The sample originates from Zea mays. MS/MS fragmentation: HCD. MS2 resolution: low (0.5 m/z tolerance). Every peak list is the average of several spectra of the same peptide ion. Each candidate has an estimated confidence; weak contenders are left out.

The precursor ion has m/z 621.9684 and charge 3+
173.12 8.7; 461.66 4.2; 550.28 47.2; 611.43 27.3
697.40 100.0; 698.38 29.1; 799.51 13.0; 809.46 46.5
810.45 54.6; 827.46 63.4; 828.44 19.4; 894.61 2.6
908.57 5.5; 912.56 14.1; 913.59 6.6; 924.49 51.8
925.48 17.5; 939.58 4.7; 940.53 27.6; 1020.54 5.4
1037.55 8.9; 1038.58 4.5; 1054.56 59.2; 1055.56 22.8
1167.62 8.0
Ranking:
  DRPIEESLNLFEDMR - good
Elemental formula: C79H126N22O28S
Calculated monoisotopic mass: 1862.8833 Da
Intensity explained: 94%
Bond coverage: 6 of 14
Residues whose order the peaks leave open: D1-E5, E6-S7, E12-R15
Marked peaks: b8-H2O++ 461.66 | y4 550.28 | b5 611.43 | y5 697.40 | y5 iso1 698.38 | b7-H2O 809.46 | y6 810.45 | b7 827.46 | b7 iso1 828.44 | a8 912.56 | y7 924.49 | y7 iso1 925.48 | b8 940.53 | y8-NH3 1020.54 | y8 1037.55 | y8 iso1 1038.58 | b9 1054.56 | b9 iso1 1055.56 | b10 1167.62